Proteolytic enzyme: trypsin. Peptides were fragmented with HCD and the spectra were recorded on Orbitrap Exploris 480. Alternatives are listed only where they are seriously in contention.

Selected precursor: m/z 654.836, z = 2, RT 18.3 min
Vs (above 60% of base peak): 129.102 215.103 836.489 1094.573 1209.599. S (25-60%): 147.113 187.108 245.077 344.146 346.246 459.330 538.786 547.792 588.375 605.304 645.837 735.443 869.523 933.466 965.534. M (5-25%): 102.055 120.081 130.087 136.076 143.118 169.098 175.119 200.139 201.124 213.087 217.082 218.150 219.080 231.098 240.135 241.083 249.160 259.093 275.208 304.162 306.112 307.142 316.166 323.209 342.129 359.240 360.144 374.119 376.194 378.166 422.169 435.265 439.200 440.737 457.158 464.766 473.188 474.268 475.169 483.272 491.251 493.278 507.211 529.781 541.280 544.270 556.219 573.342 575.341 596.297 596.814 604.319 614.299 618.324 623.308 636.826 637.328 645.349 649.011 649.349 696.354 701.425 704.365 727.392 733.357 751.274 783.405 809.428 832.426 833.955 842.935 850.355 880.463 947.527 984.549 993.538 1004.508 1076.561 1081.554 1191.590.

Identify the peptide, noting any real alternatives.
VDEETFEIAKK (fairly confident)

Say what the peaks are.
  836.489 y7
  1209.599 y10
  215.103 b2
  1094.573 y9
  129.102 y1-H2O
  965.534 y8
  605.304 y10++
  735.443 y6
  645.837 precursor-H2O++
  187.108 a2
  538.786 y9-H2O++
  346.246 y3
  344.146 b3
  147.113 y1
  588.375 y5
  547.792 y9++
  245.077 internal DE
  459.330 y4
  275.208 y2
  130.087 y1-NH3
  374.119 internal DEE
  1076.561 y9-H2O
  200.139 internal AK
  596.297 y10-H2O++
  102.055 imm(E)
  474.268 y8-H2O++
  556.219 b5-H2O
  259.093 internal EE
  947.527 y8-H2O
  217.082 internal DE-CO
  378.166 internal ETF
  483.272 y8++
  473.188 b4
  120.081 imm(F)
  491.251 internal TFEI
  1191.590 y10-H2O
  231.098 internal ET
  507.211 internal EETF
  475.169 internal DEET
  241.083 internal EE-H2O
  850.355 b7
  213.087 internal ET-H2O

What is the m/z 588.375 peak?
It is y5 at m/z 588.375: the last 5 residues (EIAKK), charge 1+.

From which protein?
Aspartate--tRNA(Asp/Asn) ligase (aspS, Q6LWU0, Methanococcus maripaludis), residues 61 to 71.

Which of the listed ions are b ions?
b2, b3, b4 and b7.